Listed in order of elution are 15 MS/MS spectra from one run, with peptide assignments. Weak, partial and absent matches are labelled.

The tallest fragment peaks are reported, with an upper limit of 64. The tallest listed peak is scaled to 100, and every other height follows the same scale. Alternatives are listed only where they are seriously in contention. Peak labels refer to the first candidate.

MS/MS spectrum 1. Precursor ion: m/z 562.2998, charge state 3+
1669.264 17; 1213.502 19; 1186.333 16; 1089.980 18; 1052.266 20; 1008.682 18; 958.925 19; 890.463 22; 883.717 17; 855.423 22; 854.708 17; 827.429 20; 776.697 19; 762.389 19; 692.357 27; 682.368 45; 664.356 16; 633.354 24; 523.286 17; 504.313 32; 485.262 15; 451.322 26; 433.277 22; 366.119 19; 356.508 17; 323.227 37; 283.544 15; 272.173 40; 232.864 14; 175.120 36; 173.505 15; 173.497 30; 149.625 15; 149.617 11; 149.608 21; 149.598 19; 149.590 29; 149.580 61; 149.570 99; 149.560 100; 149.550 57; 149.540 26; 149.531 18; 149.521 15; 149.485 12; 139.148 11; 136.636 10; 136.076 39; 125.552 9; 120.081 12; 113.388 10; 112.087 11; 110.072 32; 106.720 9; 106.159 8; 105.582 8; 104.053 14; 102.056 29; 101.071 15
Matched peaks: 175.120 (y1 +R), 682.368 (y5), 433.277 (b1 +[+304.2071]-Q), 504.313 (b2 +A), 633.354 (b3 +E), 762.389 (b4 +E), 890.463 (b5 +Q), 664.356 (y5-H2O), 101.071 (Q immonium), 102.056 (E immonium), 110.072 (H immonium), 112.087 (R-NH3 immonium)
Proposed sequence: [+304.2071]-QAEEQIEHLQR 0.70

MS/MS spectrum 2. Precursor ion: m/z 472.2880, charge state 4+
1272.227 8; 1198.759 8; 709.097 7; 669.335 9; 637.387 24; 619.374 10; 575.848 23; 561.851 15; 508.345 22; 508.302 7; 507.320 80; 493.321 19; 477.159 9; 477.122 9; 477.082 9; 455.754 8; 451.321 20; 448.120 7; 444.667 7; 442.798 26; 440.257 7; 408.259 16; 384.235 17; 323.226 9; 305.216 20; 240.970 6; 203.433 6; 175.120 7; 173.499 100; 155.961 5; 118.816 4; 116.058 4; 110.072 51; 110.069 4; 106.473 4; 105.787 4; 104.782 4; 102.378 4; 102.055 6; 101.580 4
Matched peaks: 451.321 (y1 +K[+304.2071]), 508.345 (y2 +G), 637.387 (y3 +E), 442.798 (b2++ +[+304.2071]-FK[+304.2071]), 507.320 (b3++ +E), 575.848 (b4++ +H), 384.235 (b4+++), 619.374 (y3-H2O), 102.055 (E immonium), 110.072 (H immonium), 305.216 (whole tag)
Proposed sequence: [+304.2071]-FK[+304.2071]EHVEGK[+304.2071] 0.95

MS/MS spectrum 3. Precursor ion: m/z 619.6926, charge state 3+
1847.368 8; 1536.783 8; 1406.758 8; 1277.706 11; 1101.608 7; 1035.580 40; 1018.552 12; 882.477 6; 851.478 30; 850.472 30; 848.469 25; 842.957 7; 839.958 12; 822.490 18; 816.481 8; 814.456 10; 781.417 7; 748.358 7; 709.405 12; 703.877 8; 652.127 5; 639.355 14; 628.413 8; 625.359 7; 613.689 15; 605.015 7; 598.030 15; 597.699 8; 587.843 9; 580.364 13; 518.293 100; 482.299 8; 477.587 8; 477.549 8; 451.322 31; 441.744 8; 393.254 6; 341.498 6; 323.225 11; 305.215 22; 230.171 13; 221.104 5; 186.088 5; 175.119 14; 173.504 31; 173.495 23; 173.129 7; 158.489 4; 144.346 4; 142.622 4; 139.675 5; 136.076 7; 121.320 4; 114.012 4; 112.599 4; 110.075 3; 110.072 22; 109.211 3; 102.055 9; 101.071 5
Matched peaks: 451.322 (y1 +K[+304.2071]), 580.364 (y2 +E), 709.405 (y3 +E), 822.490 (y4 +I), 323.225 (b3++ +[+304.2071]-RLA), 1035.580 (b7), 518.293 (b7++), 1277.706 (b9 +IE), 639.355 (b9++), 1406.758 (b10 +E), 703.877 (b10++), 628.413 (b3-NH3), 816.481 (b5-NH3), 1018.552 (b7-NH3), 613.689 (precursor-H2O+++), 102.055 (E immonium), 305.215 (whole tag)
Proposed sequence: [+304.2071]-RLASTSDIEEK[+304.2071] 0.70

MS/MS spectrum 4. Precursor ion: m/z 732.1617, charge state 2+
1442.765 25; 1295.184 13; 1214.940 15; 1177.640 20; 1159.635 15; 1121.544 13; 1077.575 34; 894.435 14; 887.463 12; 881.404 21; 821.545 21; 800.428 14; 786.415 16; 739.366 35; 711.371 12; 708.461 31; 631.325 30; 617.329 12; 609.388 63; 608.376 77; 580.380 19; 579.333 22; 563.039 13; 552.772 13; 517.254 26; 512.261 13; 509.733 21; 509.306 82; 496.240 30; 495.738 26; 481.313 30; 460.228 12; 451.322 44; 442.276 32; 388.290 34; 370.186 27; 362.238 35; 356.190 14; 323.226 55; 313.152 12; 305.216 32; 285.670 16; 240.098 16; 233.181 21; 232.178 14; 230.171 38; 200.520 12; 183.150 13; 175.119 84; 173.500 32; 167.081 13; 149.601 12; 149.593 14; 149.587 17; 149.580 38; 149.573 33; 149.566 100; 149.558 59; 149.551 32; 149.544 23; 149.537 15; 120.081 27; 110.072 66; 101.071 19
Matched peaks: none
Proposed sequence: not identified

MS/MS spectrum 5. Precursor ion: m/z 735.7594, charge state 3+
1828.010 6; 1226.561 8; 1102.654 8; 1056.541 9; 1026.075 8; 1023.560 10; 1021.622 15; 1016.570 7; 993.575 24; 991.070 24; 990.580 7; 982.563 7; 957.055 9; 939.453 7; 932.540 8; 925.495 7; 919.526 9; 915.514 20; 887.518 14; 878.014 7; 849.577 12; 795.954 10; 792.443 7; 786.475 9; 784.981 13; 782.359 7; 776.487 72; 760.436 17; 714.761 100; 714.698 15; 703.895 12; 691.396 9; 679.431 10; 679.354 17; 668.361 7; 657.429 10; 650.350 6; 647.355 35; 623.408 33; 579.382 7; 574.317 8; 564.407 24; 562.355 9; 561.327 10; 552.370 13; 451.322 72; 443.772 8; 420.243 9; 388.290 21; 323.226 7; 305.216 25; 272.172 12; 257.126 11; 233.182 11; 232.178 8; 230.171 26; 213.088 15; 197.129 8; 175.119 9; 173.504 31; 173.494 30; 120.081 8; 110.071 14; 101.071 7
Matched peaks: none
Proposed sequence: unidentified

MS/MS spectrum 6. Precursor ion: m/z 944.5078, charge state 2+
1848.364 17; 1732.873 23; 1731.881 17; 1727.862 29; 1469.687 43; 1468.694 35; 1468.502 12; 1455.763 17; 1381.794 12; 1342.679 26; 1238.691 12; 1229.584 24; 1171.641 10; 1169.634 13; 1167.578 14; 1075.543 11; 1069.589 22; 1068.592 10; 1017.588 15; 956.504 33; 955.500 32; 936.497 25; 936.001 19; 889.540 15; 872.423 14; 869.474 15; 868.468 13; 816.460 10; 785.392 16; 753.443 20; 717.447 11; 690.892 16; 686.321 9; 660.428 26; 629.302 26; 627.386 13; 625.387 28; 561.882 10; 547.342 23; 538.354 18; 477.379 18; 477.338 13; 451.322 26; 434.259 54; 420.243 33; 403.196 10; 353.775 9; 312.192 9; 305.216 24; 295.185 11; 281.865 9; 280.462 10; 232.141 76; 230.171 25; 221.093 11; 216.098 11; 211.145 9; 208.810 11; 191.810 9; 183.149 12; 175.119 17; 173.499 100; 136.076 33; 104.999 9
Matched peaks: none
Proposed sequence: unassigned

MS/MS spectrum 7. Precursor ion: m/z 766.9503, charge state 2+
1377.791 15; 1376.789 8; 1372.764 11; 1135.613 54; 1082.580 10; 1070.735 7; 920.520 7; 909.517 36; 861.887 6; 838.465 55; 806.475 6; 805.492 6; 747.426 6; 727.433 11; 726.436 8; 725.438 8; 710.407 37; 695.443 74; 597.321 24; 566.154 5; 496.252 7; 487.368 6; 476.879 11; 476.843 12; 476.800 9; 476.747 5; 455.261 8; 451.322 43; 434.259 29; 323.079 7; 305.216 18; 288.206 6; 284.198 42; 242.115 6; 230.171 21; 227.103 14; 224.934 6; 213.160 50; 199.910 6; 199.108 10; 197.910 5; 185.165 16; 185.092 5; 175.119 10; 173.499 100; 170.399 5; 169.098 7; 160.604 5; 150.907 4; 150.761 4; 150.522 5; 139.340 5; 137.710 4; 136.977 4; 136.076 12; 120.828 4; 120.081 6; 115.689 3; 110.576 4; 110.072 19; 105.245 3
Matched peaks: 451.322 (y1 +K[+304.2071]), 695.443 (y3 +PF), 434.259 (b1 +[+304.2071]-E), 597.321 (b2 +Y), 710.407 (b3 +L), 838.465 (b4 +Q), 1082.580 (b6 +PF), 805.492 (y4-H2O), 806.475 (y4-NH3), 120.081 (F immonium), 136.076 (Y immonium), 305.216 (whole tag)
Proposed sequence: [+304.2071]-EYLQPFK[+304.2071] 0.55

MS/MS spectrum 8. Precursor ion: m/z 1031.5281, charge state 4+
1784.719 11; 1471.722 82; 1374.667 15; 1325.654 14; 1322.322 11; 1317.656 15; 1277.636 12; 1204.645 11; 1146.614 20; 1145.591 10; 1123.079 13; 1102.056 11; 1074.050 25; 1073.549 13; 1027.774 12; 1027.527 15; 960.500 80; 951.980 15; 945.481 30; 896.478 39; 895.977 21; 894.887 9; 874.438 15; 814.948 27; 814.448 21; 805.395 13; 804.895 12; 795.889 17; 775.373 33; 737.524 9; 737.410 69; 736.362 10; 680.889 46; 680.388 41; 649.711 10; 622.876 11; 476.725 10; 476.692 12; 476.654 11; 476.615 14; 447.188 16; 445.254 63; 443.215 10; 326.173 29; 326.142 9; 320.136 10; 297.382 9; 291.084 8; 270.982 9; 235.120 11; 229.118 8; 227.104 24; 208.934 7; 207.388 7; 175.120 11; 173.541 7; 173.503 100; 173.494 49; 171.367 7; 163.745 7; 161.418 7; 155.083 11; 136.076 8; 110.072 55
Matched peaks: none
Proposed sequence: unknown
Seems to contain ions of: [+304.2071]-K[+304.2071]C[+57.0215]FSIDNPGYEPEVVAVHPGGDTVAVGGTDGNVR (4+), giving 175.120 (y1), 445.254 (y4), 775.373 (y8), 874.438 (y9), 945.481 (y10), 1145.591 (y12), 1374.667 (y15), 1471.722 (y16)

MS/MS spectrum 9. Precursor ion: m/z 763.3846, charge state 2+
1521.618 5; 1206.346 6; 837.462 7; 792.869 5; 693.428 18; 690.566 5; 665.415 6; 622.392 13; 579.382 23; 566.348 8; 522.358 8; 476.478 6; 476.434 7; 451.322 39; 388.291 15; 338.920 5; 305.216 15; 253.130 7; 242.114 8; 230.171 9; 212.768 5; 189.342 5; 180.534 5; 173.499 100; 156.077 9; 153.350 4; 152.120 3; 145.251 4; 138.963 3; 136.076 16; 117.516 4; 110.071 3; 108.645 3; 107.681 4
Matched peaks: none
Proposed sequence: unidentified

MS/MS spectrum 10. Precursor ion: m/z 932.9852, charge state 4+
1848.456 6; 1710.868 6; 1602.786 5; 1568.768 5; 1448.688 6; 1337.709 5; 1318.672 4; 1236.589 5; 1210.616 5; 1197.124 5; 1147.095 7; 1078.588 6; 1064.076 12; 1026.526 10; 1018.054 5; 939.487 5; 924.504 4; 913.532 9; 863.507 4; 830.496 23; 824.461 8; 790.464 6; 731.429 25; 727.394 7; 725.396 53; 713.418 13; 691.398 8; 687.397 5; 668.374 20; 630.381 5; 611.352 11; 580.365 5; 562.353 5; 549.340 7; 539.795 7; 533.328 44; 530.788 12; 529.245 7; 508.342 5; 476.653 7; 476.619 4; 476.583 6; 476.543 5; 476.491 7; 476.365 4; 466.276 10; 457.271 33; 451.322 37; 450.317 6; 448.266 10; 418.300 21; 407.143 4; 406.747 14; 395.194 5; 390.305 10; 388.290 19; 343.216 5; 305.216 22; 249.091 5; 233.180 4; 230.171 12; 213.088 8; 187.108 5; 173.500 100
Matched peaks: none
Proposed sequence: no peptide assigned
Seems to contain ions of: [+304.2071]-IDPTVTM[+15.9949]MQVEEK[+304.2071]PDVTYSDVGGC[+57.0215]K[+304.2071] (4+), giving 451.322 (y1), 533.328 (b2), 611.352 (y2), 630.381 (b3), 668.374 (y3), 725.396 (y4), 731.429 (b4), 824.461 (y5), 830.496 (b5), 939.487 (y6), 1026.526 (y7)

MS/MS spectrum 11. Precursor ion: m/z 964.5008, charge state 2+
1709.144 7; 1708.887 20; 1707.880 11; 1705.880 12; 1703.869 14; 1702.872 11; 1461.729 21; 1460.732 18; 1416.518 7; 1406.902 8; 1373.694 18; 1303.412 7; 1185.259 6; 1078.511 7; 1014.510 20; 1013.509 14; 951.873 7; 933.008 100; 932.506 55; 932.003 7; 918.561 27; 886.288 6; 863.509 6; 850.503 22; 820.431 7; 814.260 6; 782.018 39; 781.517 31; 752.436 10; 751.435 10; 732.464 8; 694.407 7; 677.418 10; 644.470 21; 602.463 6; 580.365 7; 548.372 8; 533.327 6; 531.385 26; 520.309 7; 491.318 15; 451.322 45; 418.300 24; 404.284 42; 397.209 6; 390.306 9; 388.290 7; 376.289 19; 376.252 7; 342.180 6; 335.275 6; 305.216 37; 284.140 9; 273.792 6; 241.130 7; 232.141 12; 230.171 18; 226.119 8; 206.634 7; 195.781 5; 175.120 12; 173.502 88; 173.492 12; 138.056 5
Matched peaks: none
Proposed sequence: none found

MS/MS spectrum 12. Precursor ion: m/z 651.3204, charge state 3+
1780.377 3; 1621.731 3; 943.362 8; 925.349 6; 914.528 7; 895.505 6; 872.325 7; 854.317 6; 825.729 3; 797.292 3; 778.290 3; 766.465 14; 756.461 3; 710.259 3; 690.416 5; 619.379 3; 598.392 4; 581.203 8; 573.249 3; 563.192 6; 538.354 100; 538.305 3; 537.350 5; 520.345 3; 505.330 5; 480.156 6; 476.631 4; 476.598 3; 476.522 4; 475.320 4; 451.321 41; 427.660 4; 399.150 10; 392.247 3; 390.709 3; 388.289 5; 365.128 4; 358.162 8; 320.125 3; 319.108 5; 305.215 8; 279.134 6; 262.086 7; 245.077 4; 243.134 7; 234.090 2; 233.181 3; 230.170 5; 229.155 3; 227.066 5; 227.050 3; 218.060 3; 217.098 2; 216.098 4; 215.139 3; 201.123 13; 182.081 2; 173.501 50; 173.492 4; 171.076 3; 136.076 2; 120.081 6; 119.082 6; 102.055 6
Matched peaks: none
Proposed sequence: not identified

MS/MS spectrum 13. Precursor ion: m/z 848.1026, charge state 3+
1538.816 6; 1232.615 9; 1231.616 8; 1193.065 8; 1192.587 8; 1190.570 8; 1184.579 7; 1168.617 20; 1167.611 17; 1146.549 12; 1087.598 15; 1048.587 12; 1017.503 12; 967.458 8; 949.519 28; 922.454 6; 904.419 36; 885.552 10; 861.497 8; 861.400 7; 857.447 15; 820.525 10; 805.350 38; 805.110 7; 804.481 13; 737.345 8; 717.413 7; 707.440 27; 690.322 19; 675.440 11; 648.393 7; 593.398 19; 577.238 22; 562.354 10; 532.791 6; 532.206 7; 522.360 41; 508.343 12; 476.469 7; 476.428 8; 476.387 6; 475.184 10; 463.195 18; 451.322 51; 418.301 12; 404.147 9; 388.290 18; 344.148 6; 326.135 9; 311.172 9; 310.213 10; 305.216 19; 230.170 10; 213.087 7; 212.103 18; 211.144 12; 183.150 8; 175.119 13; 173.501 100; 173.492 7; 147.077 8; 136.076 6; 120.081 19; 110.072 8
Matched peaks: none
Proposed sequence: no reliable match

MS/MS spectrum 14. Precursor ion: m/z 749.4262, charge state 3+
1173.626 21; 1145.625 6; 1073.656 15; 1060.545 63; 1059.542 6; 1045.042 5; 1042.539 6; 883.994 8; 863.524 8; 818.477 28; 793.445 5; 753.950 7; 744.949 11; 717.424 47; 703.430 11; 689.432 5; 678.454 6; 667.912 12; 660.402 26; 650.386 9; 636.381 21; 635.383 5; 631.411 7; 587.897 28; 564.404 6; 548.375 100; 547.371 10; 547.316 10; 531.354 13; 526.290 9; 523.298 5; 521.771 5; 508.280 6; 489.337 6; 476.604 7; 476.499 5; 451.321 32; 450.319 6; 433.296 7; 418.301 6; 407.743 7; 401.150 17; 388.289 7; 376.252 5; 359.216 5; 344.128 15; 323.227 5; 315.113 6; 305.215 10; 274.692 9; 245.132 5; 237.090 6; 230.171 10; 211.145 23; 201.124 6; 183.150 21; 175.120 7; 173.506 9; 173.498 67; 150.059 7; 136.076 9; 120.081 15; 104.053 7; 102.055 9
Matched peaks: none
Proposed sequence: no confident match

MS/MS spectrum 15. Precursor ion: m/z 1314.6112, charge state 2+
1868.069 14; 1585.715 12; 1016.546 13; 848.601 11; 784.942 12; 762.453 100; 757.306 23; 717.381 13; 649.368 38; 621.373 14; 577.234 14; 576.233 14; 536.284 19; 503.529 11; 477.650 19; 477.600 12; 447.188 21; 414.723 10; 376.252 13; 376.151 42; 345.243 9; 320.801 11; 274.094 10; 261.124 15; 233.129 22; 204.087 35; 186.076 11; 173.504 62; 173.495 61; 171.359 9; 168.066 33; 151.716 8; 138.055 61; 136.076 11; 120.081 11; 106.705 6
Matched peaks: none
Proposed sequence: no peptide assigned

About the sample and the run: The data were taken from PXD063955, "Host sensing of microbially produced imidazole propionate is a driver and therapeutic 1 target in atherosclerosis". The sample material stems from Mus musculus. The protease used was trypsin. Fragment spectra were generated by HCD and measured on Orbitrap Fusion.